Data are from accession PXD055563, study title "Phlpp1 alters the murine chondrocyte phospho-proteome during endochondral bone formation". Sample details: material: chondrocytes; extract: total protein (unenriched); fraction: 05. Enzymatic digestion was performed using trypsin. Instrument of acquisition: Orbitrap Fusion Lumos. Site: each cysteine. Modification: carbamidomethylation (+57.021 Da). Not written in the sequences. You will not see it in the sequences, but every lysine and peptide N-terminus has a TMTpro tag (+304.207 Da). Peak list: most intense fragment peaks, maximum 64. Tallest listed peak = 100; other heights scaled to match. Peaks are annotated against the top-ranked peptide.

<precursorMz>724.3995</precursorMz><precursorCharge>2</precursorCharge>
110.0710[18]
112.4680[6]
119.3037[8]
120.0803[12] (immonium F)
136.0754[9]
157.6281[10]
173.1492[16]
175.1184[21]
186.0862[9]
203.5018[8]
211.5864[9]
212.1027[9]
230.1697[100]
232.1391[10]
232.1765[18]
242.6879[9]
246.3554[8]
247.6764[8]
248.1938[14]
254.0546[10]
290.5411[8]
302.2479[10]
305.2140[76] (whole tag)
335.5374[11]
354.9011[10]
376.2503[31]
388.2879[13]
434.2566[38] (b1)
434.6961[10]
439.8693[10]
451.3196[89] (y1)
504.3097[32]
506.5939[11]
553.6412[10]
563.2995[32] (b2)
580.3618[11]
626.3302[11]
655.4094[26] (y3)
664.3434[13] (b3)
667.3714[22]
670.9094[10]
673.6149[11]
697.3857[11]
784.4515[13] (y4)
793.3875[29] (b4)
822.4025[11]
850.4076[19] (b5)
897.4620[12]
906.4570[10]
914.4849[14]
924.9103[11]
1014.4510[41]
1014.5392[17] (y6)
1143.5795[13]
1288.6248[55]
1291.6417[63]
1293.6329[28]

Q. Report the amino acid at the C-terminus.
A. K = lysine.

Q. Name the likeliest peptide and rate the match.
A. EETEGFK
Assignment confidence: high

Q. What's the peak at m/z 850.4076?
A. Ion b5 is the peak at m/z 850.4076: the first 5 residues (EETEG), charge 1+.